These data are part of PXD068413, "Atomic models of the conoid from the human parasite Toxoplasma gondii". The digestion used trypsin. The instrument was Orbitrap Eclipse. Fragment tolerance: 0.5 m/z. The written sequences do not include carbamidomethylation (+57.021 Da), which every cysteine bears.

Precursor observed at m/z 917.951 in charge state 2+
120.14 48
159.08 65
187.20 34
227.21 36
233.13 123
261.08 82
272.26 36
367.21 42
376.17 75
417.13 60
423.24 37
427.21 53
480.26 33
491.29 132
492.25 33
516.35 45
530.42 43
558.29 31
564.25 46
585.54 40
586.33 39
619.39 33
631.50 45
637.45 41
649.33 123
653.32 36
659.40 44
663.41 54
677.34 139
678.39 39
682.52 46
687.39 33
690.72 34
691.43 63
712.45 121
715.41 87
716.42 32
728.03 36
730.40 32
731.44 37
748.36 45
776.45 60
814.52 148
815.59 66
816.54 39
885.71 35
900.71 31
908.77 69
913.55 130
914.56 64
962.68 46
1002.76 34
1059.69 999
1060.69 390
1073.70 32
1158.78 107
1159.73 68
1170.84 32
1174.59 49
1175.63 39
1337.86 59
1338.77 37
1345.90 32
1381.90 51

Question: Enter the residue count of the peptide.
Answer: Its length is 15 residues.

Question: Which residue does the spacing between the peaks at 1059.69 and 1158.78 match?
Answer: The residue matching the gap of 99.09 is valine (V), residue mass 99.07.

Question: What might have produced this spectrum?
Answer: M[Oxidation]IDDWVPPEVYEVVK
Confidence: 0.99

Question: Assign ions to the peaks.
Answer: a1 (120.14), immonium W (159.08), a2 (233.13), b2 (261.08), b3 (376.17), b4 (491.29), b4 13C (492.25), y9²⁺ (530.42), y5-H2O (619.39), y5 (637.45), a5 (649.33), b5-H2O (659.40), b5 (677.34), b5 13C (678.39), a6 (748.36), b6 (776.45), y8 (962.68), y9 (1059.69), y9 13C (1060.69), y10 (1158.78), y10 13C (1159.73)

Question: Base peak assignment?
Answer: The ion y9 gives the peak at m/z 1059.69; it corresponds to the last 9 residues (PPEVYEVVK), charge 1+.

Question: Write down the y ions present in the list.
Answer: y5, y8, y9 and y10.